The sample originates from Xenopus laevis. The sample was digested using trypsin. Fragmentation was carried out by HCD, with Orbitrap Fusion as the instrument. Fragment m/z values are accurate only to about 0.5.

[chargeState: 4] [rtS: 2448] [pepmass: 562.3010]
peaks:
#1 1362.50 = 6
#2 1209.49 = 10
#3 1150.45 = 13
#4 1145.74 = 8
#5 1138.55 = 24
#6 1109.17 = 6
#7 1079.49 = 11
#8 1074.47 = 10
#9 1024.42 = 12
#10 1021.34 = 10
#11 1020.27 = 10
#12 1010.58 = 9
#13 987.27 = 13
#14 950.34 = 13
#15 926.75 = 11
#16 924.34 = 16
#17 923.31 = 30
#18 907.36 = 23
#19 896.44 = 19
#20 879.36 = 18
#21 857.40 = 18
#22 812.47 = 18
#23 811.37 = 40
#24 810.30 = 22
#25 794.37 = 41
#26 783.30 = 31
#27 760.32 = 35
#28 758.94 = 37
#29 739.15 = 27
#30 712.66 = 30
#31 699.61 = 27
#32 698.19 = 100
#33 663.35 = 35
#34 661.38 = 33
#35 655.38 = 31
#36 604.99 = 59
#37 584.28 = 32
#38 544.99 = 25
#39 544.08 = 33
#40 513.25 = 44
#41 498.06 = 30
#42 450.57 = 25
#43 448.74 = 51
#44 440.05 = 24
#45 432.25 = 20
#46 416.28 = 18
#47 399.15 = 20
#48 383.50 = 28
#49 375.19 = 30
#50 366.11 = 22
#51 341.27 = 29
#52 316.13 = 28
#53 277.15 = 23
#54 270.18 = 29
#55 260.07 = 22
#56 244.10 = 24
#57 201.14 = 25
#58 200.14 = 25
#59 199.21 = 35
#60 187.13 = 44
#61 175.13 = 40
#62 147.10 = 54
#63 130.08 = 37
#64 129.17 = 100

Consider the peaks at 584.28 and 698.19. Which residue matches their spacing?
A difference of 113.91 is observed; it matches asparagine (N), residue mass 114.04.

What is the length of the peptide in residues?
It has 20 residues.

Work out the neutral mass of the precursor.
2245.175 Da, from (m/z − 1.00728) × 4.

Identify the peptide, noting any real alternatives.
RIENANILIANTGM(ox)DTDKIK
Confidence: firm

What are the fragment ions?
y1+ = 147.10; y2+ = 260.07; y8+ = 923.31; y9+ = 1024.42; y10+ = 1138.55; y11+ = 1209.49; y11++ = 604.99; b2+ = 270.18; b3+ = 399.15; b4+ = 513.25; b5+ = 584.28; b6+ = 698.19; b7+ = 811.37; b18+++ = 663.35; b7-NH3+ = 794.37; b8-NH3+ = 907.36; a8+ = 896.44; a1+ or y1-H2O+ = 129.17; b7+ 13C = 812.47; y8+ 13C = 924.34

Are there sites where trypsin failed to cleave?
2, located after R1 and K18.